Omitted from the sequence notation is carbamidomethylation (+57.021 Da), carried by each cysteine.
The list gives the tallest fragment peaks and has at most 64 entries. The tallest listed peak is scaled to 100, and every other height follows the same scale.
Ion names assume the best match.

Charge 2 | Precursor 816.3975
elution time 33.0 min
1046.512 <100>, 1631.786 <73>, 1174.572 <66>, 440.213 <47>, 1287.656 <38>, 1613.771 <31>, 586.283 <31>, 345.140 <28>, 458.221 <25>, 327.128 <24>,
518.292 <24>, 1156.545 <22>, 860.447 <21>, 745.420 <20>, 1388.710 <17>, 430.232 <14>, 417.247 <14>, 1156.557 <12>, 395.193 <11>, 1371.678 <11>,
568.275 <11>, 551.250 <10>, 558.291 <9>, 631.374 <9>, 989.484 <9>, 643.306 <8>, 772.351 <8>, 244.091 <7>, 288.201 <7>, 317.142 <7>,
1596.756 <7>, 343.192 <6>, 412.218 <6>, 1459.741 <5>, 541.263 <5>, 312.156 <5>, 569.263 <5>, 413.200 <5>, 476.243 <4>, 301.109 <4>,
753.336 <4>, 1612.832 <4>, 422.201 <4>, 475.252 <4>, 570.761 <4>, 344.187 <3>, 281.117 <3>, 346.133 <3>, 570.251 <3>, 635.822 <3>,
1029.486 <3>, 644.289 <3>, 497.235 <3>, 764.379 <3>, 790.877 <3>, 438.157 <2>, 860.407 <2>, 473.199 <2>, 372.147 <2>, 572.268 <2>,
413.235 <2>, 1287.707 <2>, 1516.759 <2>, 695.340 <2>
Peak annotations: 288.201 = y2 +LR, 417.247 = y3 +E, 518.292 = y4 +T, 631.374 = y5 +L, 745.420 = y6 +N, 860.447 = y7 +D, 989.484 = y8 +E, 1046.512 = y9 +G, 1174.572 = y10 +Q, 1287.656 = y11 +L, 1388.710 = y12 +T, 1459.741 = y13 +A, 1516.759 = y14 +G, 244.091 = b3 +DGA, 345.140 = b4 +T, 458.221 = b5 +L, 586.283 = b6 +Q, 643.306 = b7 +G, 772.351 = b8 +E, 1029.486 = y9-NH3, 1156.557 = y10-H2O, 635.822 = y11-NH3²⁺, 1371.678 = y12-NH3, 327.128 = b4-H2O, 440.213 = b5-H2O, 568.275 = b6-H2O, 569.263 = b6-NH3, 430.232 = a5, 558.291 = a6, 1631.786 = p
Best hit: DGATLQGEDNLTELR
Reliability: 99%
Modifications: none
Elemental formula: C66H110N20O28
Error: +0.4 ppm
Bond coverage: 13 of 14
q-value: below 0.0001
Protein's organism: Caulobacter vibrioides
Residues whose order the peaks leave open: L14-R15

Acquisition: In terms of species, the sample is from Caulobacter vibrioides NA1000. Sample conditions: strain: NA1000; medium: PYE. Proteolysis: trypsin. Analysis was carried out on timsTOF Pro.